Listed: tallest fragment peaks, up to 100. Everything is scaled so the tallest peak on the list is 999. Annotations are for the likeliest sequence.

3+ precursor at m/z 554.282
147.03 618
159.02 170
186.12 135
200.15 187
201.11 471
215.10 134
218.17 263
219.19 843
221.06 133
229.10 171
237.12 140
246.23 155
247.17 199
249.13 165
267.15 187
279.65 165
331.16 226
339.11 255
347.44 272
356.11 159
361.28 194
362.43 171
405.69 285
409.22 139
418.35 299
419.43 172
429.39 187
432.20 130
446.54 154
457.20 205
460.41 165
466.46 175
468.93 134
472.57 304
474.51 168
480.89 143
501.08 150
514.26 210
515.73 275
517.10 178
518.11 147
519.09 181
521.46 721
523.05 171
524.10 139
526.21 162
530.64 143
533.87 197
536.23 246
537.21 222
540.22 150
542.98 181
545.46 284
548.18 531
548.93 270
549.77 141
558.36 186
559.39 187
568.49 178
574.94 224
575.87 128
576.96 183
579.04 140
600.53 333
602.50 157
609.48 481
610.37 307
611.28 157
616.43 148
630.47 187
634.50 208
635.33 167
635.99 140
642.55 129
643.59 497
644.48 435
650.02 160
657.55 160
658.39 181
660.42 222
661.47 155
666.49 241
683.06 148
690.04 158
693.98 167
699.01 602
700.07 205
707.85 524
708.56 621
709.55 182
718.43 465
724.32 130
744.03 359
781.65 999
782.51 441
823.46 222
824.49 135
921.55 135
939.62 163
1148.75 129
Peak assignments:
147.03  y1 +K
218.17  y2 +A
331.16  y3 +I
545.46  y5 +TL
660.42  y6 +D
823.46  y7 +Y
480.89  y8^2 +H
1148.75  y10 +TS
574.94  y10^2
643.59  y11^2 +H
707.85  y12^2 +E
472.57  y12^3
781.65  y13^2 +F
521.46  y13^3
247.17  b2 +VF
609.48  b10^2
229.10  b2-H2O
600.53  b10-H2O^2
219.19  a2
824.49  y7+i
ID: VFEHTSHYDTLIAK [0.99]
Calculated monoisotopic mass: 1659.8257 Da | Source protein: Bifunctional purine biosynthesis protein PurH (purH, B8I490) | Protein positions: 175-188 | Organism: Ruminiclostridium cellulolyticum | Observed mass: 1659.824 Da | Residues whose order the peaks leave open: T5-S6

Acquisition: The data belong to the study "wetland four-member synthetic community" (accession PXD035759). The sample: organism: Ruminiclostridium cellulolyticum + Desulfovibrio vulgaris + Methanospirillum hungatei + Methanosaeta concilii; strain: H10 + Hildenborough + JF-1 + GP6; material: cells (quad-culture cell pellet); medium: modified VM medium with 10 g/L cellulose. Proteolytic enzyme: trypsin. The peptide ions were fragmented by HCD; the mass spectrometer was LTQ Orbitrap Elite. The fragment scans are low resolution (about ±0.5 m/z).